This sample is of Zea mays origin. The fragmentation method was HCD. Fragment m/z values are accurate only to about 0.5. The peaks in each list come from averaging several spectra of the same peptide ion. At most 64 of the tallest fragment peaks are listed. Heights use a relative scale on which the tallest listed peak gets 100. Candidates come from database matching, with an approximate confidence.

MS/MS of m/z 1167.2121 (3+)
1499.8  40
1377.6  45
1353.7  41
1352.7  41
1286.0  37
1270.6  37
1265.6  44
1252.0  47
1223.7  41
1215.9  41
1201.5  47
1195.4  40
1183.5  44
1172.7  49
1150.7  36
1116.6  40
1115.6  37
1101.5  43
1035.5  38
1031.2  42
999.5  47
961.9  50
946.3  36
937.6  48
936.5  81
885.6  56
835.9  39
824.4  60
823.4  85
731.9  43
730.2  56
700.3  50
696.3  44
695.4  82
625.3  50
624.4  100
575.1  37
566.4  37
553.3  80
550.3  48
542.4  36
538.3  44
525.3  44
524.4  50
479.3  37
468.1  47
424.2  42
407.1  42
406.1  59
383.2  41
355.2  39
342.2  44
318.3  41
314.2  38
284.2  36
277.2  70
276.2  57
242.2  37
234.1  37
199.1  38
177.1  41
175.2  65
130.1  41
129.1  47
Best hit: FEEFFPIGGESPESFLSVFSDDVIQASFN(deam)TR (confidence 0.85)
Mods: deamidation on N29
Calculated monoisotopic mass: 3498.6143 Da
Interpreted peaks: 553.3 b(4), 277.2 b(2), 175.2 y(1), 824.4 y(7), 406.1 b(3), 276.2 y(2), 625.3 y(5), 700.3 b(5), 538.3 y(4), 696.3 y(6)